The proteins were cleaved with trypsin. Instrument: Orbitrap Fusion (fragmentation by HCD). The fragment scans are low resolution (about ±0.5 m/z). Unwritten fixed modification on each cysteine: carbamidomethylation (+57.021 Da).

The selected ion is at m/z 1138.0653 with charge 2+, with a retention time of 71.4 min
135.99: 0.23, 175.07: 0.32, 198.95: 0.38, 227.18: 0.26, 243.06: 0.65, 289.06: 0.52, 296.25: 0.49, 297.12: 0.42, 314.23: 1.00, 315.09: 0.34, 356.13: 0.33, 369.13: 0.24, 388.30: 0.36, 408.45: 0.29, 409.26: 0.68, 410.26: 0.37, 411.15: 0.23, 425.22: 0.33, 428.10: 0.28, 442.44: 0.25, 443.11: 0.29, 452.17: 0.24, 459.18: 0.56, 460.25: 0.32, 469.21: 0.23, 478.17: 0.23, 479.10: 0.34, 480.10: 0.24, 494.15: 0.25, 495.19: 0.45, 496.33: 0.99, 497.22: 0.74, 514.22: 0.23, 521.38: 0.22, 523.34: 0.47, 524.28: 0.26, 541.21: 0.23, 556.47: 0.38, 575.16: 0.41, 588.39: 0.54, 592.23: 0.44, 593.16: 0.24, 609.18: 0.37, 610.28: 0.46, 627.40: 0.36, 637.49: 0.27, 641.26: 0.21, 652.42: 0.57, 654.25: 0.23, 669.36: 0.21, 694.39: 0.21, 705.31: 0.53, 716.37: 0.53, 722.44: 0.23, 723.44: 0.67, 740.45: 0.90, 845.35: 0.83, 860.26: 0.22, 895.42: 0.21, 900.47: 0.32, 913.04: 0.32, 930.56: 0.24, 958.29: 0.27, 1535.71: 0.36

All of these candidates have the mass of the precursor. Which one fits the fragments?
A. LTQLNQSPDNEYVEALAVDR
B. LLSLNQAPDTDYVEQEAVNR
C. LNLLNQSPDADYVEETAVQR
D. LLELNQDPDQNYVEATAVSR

B
Matched fragment ions of the b and y series: 2 for A, 13 for B, 2 for C and 4 for D.

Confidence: almost certain
Annotation: 314.23 = b3, 740.45 = b7, 845.35 = y7, 409.26 = b4-H2O, 723.44 = b7-NH3, 652.42 = b6-NH3, 459.18 = y4, 588.39 = y5, 716.37 = y6, 289.06 = y2, 296.25 = b3-H2O, 523.34 = b5-H2O, 1535.71 = y13, 388.30 = y3, 175.07 = y1, 227.18 = b2, 135.99 = imm(Y), 722.44 = b7-H2O, 541.21 = b5, 641.26 = a6, 669.36 = b6